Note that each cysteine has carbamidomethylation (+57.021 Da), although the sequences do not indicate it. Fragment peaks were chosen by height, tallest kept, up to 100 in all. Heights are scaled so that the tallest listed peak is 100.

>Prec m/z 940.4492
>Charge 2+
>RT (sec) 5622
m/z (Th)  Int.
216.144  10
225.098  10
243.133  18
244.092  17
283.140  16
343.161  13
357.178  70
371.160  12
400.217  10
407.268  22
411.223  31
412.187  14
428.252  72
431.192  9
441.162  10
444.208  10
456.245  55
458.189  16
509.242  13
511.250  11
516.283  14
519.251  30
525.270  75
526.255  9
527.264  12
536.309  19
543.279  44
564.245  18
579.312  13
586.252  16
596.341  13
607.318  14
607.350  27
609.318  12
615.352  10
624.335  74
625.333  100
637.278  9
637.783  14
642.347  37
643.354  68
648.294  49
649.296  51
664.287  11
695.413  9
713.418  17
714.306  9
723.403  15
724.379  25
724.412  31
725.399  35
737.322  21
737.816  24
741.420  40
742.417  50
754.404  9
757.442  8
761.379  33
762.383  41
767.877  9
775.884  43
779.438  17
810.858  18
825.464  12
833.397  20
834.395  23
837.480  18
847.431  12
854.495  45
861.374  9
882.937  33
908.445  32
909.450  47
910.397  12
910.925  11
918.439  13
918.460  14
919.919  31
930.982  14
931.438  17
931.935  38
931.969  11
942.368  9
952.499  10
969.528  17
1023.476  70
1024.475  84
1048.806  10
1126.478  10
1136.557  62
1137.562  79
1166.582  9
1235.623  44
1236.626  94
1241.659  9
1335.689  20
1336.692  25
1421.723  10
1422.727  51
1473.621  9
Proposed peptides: not identified

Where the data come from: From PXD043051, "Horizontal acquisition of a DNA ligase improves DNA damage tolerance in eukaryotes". Species: Adineta vaga. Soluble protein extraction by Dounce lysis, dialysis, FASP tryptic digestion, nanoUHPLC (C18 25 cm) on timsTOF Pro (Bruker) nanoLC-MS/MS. The peptides result from digestion with trypsin. Mass spectrometer: timsTOF Pro.